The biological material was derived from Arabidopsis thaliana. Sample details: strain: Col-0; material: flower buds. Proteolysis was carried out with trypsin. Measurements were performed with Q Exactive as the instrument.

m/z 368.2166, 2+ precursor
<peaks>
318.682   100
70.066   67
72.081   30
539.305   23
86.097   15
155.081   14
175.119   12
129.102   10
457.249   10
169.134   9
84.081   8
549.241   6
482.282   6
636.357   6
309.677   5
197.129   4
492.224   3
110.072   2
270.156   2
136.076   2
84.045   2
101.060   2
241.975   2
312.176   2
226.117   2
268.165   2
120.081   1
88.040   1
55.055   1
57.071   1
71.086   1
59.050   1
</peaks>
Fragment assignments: 175.119: y(1) +R, 312.176: y(2) +H, 482.282: y(4) +IG, 539.305: y(5) +G, 270.156: y(5)²⁺, 636.357: y(6) +P, 318.682: y(6)²⁺, 197.129: b(2) +VP, 169.134: a(2), 155.081: int. PG, 268.165: int. PGI, 70.066: Imm-P, 72.081: Imm-V, 86.097: Imm-L/I, 110.072: Imm-H
Peptide call: VPGIGHR
Confidence in the match: high
Molecular formula: C32H54N12O8
Error: -0.1 ppm
Intensity explained: 83%
Cleavages seen: 5 of 6
Measured neutral mass: 734.419 Da
Stretches of unproven order: I4-G5